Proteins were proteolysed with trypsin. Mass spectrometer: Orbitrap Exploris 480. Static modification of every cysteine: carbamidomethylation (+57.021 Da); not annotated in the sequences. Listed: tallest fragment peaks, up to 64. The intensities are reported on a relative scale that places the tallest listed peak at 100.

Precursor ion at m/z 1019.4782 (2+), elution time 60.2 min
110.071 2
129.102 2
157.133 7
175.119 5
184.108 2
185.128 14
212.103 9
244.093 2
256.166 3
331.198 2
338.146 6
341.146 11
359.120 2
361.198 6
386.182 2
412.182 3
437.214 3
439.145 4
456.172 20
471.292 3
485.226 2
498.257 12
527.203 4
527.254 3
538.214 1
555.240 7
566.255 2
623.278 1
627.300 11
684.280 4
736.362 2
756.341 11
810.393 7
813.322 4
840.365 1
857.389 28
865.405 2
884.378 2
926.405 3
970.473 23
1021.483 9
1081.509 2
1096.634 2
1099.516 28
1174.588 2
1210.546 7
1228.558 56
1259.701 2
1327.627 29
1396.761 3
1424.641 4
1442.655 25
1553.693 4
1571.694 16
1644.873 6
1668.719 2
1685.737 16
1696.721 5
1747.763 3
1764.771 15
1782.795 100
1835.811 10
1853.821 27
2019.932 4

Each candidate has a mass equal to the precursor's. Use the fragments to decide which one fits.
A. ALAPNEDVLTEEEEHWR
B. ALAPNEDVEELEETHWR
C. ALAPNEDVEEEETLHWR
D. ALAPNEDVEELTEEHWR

Pick D, ALAPNEDVEELTEEHWR.

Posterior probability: 99%
Identified fragments: imm. H = 110.071, a(2) = 157.133, y(1) = 175.119, int PN-CO = 184.108, b(2) = 185.128, int PN = 212.103, int NE = 244.093, b(3) = 256.166, int PNE = 341.146, int NED = 359.120, y(2) = 361.198, int APNE = 412.182, int PNED = 456.172, y(3) = 498.257, int PNEDV = 555.240, y(4) = 627.300, int PNEDVE = 684.280, y(5) = 756.341, b(8) = 810.393, y(6)-NH3 = 840.365, y(6) = 857.389, y(7) = 970.473, y(8)-H2O = 1081.509, y(8) = 1099.516, y(9)-H2O = 1210.546, y(9) = 1228.558, y(10) = 1327.627, y(11)-H2O = 1424.641, y(11) = 1442.655, y(12)-H2O = 1553.693, y(12) = 1571.694, y(13)-NH3 = 1668.719, y(13) = 1685.737, y(14)-H2O = 1764.771, y(14) = 1782.795, y(15)-H2O = 1835.811, y(15) = 1853.821